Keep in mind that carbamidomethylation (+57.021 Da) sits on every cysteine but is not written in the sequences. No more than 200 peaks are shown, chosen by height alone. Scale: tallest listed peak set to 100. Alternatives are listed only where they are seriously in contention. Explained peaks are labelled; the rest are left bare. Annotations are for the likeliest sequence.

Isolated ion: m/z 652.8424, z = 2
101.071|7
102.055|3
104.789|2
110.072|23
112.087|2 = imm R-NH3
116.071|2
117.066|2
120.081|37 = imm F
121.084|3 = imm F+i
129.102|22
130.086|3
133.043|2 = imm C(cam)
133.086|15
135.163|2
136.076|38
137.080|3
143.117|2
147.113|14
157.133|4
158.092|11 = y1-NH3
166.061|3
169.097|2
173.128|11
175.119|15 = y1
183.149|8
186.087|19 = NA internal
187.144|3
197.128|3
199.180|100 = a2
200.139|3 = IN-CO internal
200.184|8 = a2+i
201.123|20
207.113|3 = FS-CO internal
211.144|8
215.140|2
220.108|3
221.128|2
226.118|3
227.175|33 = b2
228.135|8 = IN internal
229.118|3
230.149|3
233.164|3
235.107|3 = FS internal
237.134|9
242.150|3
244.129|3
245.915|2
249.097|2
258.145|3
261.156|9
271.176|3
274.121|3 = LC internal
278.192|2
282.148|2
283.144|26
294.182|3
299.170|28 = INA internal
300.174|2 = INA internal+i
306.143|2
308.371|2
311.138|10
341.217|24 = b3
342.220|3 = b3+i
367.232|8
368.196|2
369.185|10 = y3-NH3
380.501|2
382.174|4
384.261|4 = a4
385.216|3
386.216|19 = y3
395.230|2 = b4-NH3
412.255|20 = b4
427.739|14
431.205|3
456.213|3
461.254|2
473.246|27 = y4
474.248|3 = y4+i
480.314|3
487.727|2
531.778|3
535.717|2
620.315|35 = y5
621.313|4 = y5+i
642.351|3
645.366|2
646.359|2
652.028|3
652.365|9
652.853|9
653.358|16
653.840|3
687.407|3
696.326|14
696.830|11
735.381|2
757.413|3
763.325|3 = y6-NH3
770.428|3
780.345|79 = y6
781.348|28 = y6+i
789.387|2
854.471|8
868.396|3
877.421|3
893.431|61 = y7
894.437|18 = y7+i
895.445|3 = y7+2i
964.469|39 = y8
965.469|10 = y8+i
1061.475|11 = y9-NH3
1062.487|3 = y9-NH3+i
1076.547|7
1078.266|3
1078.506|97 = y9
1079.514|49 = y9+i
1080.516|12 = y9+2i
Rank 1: IINALCFSPNR
Match confidence: 0.99
Modifications: only the fixed ones; Precursor mass error: -0.3 ppm; Intensity explained: 65%; Cleavages seen: 8 of 10; Organism: Homo sapiens; Measured neutral mass: 1303.670 Da

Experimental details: Organism(s): Homo sapiens. Recorded for this sample: run type: fraction series; strain: Hep3B; material: cells; health: hepatocellular carcinoma; method: Q Exactive, data-dependent LC-MS/MS; fraction: fraction 16. Fragmented using HCD.